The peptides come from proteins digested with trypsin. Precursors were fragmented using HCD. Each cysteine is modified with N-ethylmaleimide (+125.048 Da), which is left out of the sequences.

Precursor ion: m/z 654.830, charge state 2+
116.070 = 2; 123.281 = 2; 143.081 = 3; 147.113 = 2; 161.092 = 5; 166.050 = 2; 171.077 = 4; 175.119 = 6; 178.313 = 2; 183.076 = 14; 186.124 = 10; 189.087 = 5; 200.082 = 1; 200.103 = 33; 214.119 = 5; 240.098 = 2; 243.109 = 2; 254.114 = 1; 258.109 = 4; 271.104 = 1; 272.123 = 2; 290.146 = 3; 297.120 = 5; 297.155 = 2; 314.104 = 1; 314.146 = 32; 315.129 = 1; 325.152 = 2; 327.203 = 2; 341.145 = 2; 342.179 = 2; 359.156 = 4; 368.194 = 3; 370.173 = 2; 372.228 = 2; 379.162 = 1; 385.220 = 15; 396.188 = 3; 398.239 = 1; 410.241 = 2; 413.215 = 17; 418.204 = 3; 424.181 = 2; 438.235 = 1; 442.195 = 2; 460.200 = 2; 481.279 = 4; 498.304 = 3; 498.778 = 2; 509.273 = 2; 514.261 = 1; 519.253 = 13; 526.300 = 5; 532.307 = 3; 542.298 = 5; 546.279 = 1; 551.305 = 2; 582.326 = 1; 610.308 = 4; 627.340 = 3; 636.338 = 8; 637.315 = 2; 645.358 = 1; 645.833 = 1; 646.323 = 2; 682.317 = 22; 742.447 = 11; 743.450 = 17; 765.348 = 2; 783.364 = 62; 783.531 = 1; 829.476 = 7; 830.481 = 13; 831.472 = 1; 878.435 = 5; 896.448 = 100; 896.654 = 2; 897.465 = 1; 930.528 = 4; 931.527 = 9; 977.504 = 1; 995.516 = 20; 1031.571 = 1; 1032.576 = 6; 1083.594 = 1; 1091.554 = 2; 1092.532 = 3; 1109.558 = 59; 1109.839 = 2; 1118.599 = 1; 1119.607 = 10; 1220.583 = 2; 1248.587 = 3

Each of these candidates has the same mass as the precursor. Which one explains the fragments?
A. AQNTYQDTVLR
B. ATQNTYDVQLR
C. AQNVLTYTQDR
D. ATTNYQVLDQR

C
How many b and y ions match? 5 for A, 1 for B, 14 for C and 2 for D.

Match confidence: confident
Assignments: 175.119 is y1; 183.076 is b2-NH3; 186.124 is internal-NV-CO; 200.103 is b2; 214.119 is internal-NV; 243.109 is internal-QN; 290.146 is y2; 297.120 is b3-NH3; 314.146 is b3; 327.203 is internal-NVL; 342.179 is internal-QNV; 385.220 is a4; 396.188 is b4-NH3; 413.215 is b4; 418.204 is y3; 498.304 is a5; 509.273 is b5-NH3; 519.253 is y4; 526.300 is b5; 546.279 is y9-H2O^2; 627.340 is b6; 646.323 is precursor-NH3^2; 682.317 is y5; 765.348 is y6-H2O; 783.364 is y6; 878.435 is y7-H2O; 896.448 is y7; 977.504 is y8-H2O; 995.516 is y8; 1091.554 is y9-H2O; 1092.532 is y9-NH3; 1109.558 is y9; 1220.583 is y10-NH3
Probable second peptide in the scan: STSTTSPLGGTGIK, 2+, precursor 653.85. Ions: 147.113 is y1; 189.087 is b2; 532.307 is y6; 742.447 is y8; 829.476 is y9; 930.528 is y10; 1031.571 is y11; 1118.599 is y12